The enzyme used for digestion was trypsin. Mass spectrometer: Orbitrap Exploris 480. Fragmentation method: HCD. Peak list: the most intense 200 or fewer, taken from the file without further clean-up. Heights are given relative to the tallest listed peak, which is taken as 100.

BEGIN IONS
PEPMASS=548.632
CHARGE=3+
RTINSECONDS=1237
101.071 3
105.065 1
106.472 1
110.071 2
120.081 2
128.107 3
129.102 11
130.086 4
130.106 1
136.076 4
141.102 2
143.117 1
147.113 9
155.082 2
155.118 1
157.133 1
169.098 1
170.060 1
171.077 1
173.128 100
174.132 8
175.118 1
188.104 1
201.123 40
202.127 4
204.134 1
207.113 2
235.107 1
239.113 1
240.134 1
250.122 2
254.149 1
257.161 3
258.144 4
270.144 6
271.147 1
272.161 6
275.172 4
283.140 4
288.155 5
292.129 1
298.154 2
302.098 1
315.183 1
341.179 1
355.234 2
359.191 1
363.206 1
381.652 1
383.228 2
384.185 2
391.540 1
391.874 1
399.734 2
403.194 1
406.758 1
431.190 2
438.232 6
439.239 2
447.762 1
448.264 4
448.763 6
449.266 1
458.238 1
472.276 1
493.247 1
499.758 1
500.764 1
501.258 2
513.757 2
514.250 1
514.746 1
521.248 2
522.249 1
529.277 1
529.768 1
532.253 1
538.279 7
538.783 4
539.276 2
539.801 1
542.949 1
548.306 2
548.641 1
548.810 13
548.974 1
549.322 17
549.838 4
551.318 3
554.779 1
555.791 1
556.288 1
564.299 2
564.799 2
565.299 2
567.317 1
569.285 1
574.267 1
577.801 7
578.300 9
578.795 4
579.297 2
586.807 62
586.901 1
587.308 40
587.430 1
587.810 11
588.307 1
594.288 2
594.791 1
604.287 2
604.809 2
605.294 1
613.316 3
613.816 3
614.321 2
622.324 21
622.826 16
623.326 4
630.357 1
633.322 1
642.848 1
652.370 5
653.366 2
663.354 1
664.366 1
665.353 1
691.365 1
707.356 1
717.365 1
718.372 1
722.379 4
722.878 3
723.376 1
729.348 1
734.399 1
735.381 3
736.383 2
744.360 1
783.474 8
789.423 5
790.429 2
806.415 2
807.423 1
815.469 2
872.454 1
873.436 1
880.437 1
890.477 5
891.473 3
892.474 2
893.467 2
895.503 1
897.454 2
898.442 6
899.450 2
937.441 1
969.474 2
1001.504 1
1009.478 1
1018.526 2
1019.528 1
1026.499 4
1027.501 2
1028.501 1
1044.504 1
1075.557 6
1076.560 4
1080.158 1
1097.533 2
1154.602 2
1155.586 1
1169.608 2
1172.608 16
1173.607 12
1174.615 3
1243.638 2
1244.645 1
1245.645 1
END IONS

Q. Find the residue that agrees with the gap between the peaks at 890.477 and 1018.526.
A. Measured gap 128.049 versus residue mass 128.059: a match to glutamine (Q).

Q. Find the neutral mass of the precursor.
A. Taking the proton mass 1.00728 off the m/z and then multiplying by 3 gives 1642.874 Da.

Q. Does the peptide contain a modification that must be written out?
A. No, none to report.

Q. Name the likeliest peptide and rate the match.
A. SISLAPGQTHTLYQK (99%)

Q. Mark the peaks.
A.
173.128: a(2)
586.807: y(10)^2+
587.308: y(10)^2+ iso1
201.123: b(2)
622.324: y(11)^2+
622.826: y(11)^2+ iso1
1172.608: y(10)
1173.607: y(10) iso1
587.810: y(10)^2+ iso2
129.102: y(1)-H2O
578.300: y(10)-NH3^2+
147.113: y(1)
174.132: a(2) iso1
577.801: y(10)-H2O^2+
538.279: y(9)^2+
270.144: b(3)-H2O
272.161: internal SLA
438.232: y(3)
1075.557: y(9)
288.155: b(3)
789.423: y(6)
890.477: y(7)
652.370: y(5)
283.140: internal PGQ
538.783: y(9)^2+ iso1
623.326: y(11)^2+ iso2
275.172: y(2)
1076.560: y(9) iso1
258.144: y(2)-NH3
136.076: imm. Y
202.127: b(2) iso1
130.086: y(1)-NH3
722.379: y(13)^2+
722.878: y(13)^2+ iso1
613.816: y(11)-NH3^2+
101.071: imm. Q
1174.615: y(10) iso2
613.316: y(11)-H2O^2+
891.473: y(7) iso1
551.318: y(4)
257.161: y(2)-H2O
1243.638: y(11)
790.429: y(6) iso1
110.071: imm. H
521.248: internal PGQTH
141.102: internal AP-CO
383.228: b(4)-H2O
892.474: y(7) iso2
439.239: y(3) iso1
1018.526: y(8)
1154.602: y(10)-H2O
501.258: y(8)-NH3^2+
614.321: y(11)-NH3^2+ iso1
155.082: internal PG
384.185: internal PGQT
1155.586: y(10)-NH3
1244.645: y(11) iso1
588.307: y(10)^2+ iso3
723.376: y(13)^2+ iso2
271.147: b(3)-H2O iso1
529.768: y(9)-NH3^2+
292.129: internal YQ
500.764: y(8)-H2O^2+
169.098: internal AP
542.949: prec-NH3^3+
872.454: y(7)-H2O
130.106: y(1)-H2O iso1
529.277: y(9)-H2O^2+
254.149: internal SLA-H2O
1019.528: y(8) iso1
1001.504: y(8)-NH3
472.276: b(5)
1245.645: y(11) iso2
873.436: y(7)-NH3
239.113: internal TH
522.249: internal PGQTH iso1